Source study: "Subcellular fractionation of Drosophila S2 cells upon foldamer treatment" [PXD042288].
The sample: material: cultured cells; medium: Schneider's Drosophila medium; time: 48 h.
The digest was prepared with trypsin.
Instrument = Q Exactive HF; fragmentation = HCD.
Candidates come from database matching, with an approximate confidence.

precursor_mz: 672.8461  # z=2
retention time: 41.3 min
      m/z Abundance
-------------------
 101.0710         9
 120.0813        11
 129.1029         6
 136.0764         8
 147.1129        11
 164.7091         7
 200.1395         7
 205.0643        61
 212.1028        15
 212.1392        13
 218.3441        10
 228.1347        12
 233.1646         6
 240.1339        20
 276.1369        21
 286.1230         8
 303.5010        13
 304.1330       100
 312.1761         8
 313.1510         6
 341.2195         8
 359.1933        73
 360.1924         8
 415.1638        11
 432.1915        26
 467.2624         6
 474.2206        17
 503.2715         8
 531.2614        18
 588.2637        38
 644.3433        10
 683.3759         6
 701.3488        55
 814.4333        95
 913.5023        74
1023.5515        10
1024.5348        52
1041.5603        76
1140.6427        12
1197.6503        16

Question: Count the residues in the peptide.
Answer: Residues: 12.

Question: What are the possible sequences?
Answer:
#1 M(ox)GVQVLINDPDK	99%

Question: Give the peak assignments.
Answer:
- b3, 304.13
- y7, 814.43
- y9, 1041.56
- y8, 913.50
- y3, 359.19
- b2, 205.06
- y6, 701.35
- y9-NH3, 1024.53
- y5, 588.26
- b4, 432.19
- a3, 276.14
- b3-CH4SO, 240.13
- b5, 531.26
- y4, 474.22
- y11, 1197.65
- internal VQ, 228.13
- b4-NH3, 415.16
- y1, 147.11
- b6, 644.34
- y9-H2O, 1023.55
- Imm-Q, 101.07
- internal QVL, 341.22
- b3-H2O, 286.12
- internal VQ-CO, 200.14
- y1-H2O, 129.10
- b5-CH4SO, 467.26

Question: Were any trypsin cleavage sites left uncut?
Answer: There are none.

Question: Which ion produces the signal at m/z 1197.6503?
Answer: The ion y11 gives the peak at m/z 1197.6503; it corresponds to the last 11 residues (GVQVLINDPDK), charge 1+.

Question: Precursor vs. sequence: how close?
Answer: Calculation gives m/z 672.8450, hence an error of +1.6 ppm.